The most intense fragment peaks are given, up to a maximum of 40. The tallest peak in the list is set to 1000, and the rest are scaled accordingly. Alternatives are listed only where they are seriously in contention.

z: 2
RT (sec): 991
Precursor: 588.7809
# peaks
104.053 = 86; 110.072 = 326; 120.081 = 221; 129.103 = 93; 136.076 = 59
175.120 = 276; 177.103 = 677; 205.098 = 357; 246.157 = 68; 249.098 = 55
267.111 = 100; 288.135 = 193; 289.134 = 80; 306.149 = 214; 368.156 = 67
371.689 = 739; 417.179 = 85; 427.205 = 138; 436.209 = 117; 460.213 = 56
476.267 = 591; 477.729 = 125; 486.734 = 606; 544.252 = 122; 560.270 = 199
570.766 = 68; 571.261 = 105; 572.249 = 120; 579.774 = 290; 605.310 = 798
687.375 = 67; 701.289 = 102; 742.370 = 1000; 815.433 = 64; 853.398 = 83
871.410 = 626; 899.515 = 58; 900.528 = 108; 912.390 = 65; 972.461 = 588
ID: GFTEHEGIMR
Assignment confidence: 99%
Next best: none
Mods: none
Chemical formula: C50H77N15O16S
Share of listed intensity explained: 83%
Backbone bonds with an ion: 7 of 9
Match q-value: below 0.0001
Order not fixed by the main ion series: G7-M9
Matched peaks: {"y1": 175.120, "y4": 476.267, "y5": 605.310, "y6": 742.370, "y6^2+": 371.689, "y8": 972.461, "y8^2+": 486.734, "y9^2+": 560.270, "b2": 205.098, "b3": 306.149, "b5": 572.249, "b6": 701.289, "y2-NH3": 289.134, "y7-H2O^2+": 427.205, "y8-H2O^2+": 477.729, "b3-H2O": 288.135, "b4-H2O": 417.179, "a2": 177.103, "a5": 544.252, "prec-H2O^2+": 579.774, "internal-EH-H2O": 249.098, "internal-EH": 267.111, "internal-TEH": 368.156, "imm M": 104.053, "imm H": 110.072, "imm F": 120.081}

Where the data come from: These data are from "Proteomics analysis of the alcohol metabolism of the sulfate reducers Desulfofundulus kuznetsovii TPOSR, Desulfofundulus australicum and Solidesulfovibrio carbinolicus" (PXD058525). Sample details: material: cells; genotype: wild type; treatment: electron donor: methanol; dose: 20 mM; medium: sulfate basal medium with cobalt and vitamin B12; time: mid-exponential phase. Proteolytic enzyme: trypsin. Instrument and fragmentation method: Orbitrap Exploris 480, HCD.